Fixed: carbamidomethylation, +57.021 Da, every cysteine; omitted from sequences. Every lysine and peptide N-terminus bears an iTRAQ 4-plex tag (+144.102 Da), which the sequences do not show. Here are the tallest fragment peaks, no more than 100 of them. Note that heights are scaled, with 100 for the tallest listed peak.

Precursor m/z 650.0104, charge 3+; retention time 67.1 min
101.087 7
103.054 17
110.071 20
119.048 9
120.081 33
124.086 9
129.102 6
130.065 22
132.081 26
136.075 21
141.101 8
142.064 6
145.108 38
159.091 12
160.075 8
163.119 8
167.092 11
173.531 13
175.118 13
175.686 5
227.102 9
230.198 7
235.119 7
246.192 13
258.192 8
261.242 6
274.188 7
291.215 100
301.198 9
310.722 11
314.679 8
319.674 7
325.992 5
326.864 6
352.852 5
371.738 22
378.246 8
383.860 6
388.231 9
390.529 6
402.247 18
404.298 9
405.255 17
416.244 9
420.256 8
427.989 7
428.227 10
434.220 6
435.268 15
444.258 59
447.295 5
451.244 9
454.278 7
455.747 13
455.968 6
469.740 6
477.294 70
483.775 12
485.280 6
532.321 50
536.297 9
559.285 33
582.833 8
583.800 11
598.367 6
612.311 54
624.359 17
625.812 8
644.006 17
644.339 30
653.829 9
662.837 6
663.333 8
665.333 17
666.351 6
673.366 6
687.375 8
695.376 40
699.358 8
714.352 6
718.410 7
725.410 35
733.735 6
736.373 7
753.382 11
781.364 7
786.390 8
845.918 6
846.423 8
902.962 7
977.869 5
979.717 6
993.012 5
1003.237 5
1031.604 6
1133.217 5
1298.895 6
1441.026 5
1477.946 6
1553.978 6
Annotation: y1 +K at 291.215, y2 +W at 477.294, y3 +F at 624.359, y4 +T at 725.410, y8(2+) at 695.376, y11(2+) +ADD at 845.918, b1 +I at 258.192, b3 +AD at 444.258, b4 +D at 559.285, b5(2+) +K at 416.244, b8(2+) +YND at 612.311, b9(2+) +T at 662.837, b10(2+) +F at 736.373, y1-NH3 at 274.188, b9-H2O(2+) at 653.829, a1 at 230.198, prec-H2O(3+) at 644.006, prec-NH3(3+) at 644.339, int(DK) at 388.231, int(DKYN) at 665.333, imm(F) at 120.081, imm(Y) at 136.075, imm(W) at 159.091, tag ion at 145.108, b9(2+) isotope at 663.333, y11(2+) isotope at 846.423
Top hit: IADDKYNDTFWK (99%)
Mods: only the fixed ones
Molecular formula: C82[13C]9H134N19[15N]3O25
Theoretical neutral mass: 1947.0103 Da
Mass error: -0.5 ppm
Observed mass: 1947.009 Da
Order taken from the database: A2-D3, Y6-D8

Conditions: This one is from Homo sapiens. Experimental condition: material: brain vessel tissue; groups in itraq mix: control and three intracranial aneurysm subgroups (pooled). Digestion protease: trypsin. The mass spectrometer used was LTQ Orbitrap, with HCD as the fragmentation method.